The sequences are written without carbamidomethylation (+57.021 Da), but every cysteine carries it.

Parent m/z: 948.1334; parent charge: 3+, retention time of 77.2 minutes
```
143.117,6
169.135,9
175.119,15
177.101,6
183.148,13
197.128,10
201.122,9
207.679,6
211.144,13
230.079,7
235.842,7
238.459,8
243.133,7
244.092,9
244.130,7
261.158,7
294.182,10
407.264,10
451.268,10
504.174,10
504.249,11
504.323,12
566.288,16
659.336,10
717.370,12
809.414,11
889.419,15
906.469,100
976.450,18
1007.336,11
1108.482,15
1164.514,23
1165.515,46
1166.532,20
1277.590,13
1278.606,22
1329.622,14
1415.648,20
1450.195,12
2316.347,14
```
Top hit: LPPPVLSFDNVTFSYSGDPKDDLYR, high
Mods: none | Molecular formula: C131H192N30O41 | Monoisotopic mass: 2841.3861 Da | Mass error: -2.7 ppm | Backbone bonds with an ion: 8 of 24 | Order not fixed by the main ion series: L1-P2, P3-V5, L6-F13, S14-D18, K20-D21, L23-Y24
Assignments:
175.119 → y1
451.268 → y3
566.288 → y4
809.414 → y6
906.469 → y7
1415.648 → y12
211.144 → b2
504.323 → b5
183.148 → a2
294.182 → int PPV
407.264 → int PPVL
659.336 → int PVLSFD

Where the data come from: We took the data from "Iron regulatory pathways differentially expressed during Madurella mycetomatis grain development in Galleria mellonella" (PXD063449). Sample origin: Madurella mycetomatis. The sample: strain: MM55; material: mycelia; treatment: iron limitation; time: 7 days; medium: iron-deplete yeast nitrogen base with glucose and glutamine, pH 6.5; extract: SDS lysate, FASP tryptic digest. For digestion, trypsin was used. Acquisition: HCD on Q Exactive.